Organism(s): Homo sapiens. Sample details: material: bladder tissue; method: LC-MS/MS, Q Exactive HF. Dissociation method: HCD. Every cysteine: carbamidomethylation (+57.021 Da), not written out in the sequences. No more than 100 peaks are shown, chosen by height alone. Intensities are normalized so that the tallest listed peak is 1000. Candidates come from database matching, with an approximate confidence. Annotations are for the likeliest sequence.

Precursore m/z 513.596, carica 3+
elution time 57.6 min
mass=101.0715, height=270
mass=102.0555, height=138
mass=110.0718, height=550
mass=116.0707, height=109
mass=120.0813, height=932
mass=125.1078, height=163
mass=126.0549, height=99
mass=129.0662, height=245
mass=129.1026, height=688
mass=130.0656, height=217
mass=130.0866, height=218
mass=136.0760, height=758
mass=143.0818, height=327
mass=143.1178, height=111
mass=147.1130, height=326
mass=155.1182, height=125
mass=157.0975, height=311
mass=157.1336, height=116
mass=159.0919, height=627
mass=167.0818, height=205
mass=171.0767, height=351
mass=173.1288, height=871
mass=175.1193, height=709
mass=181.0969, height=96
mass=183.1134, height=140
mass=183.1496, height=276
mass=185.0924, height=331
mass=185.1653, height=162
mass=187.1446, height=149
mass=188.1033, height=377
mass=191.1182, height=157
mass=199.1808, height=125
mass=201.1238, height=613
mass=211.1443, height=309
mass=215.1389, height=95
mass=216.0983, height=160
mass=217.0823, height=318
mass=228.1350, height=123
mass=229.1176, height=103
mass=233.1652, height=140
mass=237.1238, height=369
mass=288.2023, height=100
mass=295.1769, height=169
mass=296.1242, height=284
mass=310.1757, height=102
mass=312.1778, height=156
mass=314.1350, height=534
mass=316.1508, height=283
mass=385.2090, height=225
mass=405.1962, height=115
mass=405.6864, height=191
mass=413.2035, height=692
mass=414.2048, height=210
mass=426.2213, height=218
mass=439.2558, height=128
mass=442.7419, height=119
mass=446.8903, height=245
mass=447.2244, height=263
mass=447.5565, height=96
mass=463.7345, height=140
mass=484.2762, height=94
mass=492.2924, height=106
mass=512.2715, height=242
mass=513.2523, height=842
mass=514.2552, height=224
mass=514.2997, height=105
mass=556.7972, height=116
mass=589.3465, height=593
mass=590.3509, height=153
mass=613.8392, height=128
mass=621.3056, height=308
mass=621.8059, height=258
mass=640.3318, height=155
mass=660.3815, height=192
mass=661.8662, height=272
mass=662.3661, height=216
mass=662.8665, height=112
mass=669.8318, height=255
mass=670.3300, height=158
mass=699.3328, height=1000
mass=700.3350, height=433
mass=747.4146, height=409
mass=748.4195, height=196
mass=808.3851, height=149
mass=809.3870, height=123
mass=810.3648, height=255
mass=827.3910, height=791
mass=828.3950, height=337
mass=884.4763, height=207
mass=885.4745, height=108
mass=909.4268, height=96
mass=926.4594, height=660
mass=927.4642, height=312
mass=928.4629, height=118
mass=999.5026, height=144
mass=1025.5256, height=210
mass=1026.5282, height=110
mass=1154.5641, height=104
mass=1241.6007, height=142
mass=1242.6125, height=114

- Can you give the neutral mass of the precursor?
  Computed: 1537.766 Da. Method: (m/z − 1.00728) × 3.

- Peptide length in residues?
  The peptide is 13 residues long.

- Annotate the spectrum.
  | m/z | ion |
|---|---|
| 175.1193 | y1 +R |
| 312.1778 | y2 +H |
| 426.2213 | y3 +N |
| 699.3328 | y5 +WS |
| 827.3910 | y6 +Q |
| 926.4594 | y7 +V |
| 463.7345 | y7^2+ |
| 1025.5256 | y8 +V |
| 1154.5641 | y9 +E |
| 1241.6007 | y10 +S |
| 621.3056 | y10^2+ |
| 669.8318 | y11^2+ +P |
| 446.8903 | y11^3+ |
| 201.1238 | b2 +LS |
| 385.2090 | b4 +PS |
| 810.3648 | y6-17 |
| 405.1962 | y6-18^2+ |
| 405.6864 | y6-17^2+ |
| 909.4268 | y7-17 |
| 183.1134 | b2-18 |
| 173.1288 | a2 |
| 296.1242 | int PSE-18 |
| 314.1350 | int PSE |
| 316.1508 | int SEV |
| 413.2035 | int PSEV |
| 512.2715 | int PSEVV |
| 640.3318 | int PSEVVQ |
| 101.0715 | imm Q |
| 102.0555 | imm E |
| 110.0718 | imm H |
| 159.0919 | imm W |
| 414.2048 | int PSEV M+1 |
| 447.2244 | y11^3+ M+1 |
| 447.5565 | y11^3+ M+2 |
| 621.8059 | y10^2+ M+1 |
| 670.3300 | y11^2+ M+1 |
| 700.3350 | y5 M+1 |
| 828.3950 | y6 M+1 |
| 927.4642 | y7 M+1 |
| 928.4629 | y7 M+2 |
| 1026.5282 | y8 M+1 |
| 1242.6125 | y10 M+1 |

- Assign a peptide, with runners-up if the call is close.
  LSPSEVVQWSNHR 99%